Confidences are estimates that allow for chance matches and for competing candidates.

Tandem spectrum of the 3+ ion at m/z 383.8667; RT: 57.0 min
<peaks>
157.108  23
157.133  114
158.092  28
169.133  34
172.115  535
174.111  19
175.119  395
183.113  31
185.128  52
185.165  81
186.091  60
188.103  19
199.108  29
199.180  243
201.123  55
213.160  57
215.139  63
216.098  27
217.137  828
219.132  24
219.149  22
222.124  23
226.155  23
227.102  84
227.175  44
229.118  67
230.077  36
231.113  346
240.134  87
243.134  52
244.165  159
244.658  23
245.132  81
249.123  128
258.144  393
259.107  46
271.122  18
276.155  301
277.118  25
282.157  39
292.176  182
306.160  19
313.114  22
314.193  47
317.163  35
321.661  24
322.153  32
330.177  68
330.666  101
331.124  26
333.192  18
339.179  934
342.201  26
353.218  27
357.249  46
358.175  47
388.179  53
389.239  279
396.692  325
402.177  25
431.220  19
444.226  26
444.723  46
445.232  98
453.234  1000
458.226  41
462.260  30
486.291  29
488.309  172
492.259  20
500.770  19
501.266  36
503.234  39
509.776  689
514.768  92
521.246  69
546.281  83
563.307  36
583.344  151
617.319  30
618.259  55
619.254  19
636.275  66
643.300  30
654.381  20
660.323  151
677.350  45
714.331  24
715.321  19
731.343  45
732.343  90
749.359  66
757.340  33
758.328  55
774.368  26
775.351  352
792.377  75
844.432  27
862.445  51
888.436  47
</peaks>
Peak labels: 157.108 y1-H2O | 158.092 y1-NH3 | 175.119 y1 | 188.103 int. NT-CO | 199.180 int. LI-CO | 201.123 int. ID-CO | 216.098 int. NT | 217.137 a2 | 227.175 int. LI | 229.118 int. ID | 230.077 int. DN | 245.132 b2 | 282.157 y4 2+ | 313.114 int. DNT-H2O | 314.193 y2-NH3 | 330.177 y5-H2O 2+ | 330.666 y5-NH3 2+ | 331.124 int. DNT | 339.179 y5 2+ | 342.201 int. LID | 388.179 y6-NH3 2+ | 396.692 y6 2+ | 444.226 y7-H2O 2+ | 444.723 y7-NH3 2+ | 445.232 y3-NH3 | 453.234 y7 2+ | 462.260 y3 | 500.770 y8-H2O 2+ | 501.266 y8-NH3 2+ | 509.776 y8 2+ | 546.281 y4-NH3 | 563.307 y4 | 660.323 y5-NH3 | 677.350 y5 | 774.368 y6-H2O | 775.351 y6-NH3 | 792.377 y6 | 888.436 y7-NH3
Best candidate: MLIDNTMRR (prob. 99%)
Modified residues: none
Theoretical neutral mass: 1148.5794 Da
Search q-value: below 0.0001
Organism: Ruegeria pomeroyi
Residues whose order the peaks leave open: M7-R8
Apparently also in the isolation window: LAPELPK, charge 2, m/z 384.24; its peaks: 185.128 b2 | 244.165 y2 | 357.249 y3 | 486.291 y4 | 583.344 y5 | 654.381 y6

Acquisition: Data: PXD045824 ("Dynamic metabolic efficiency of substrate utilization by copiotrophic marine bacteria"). The study's record names Alteromonas macleodii and Ruegeria pomeroyi DSS-3. Sample details: strain: DSS-3; material: cells; medium: acetate. Proteins were digested with trypsin. These spectra were measured on Orbitrap Fusion.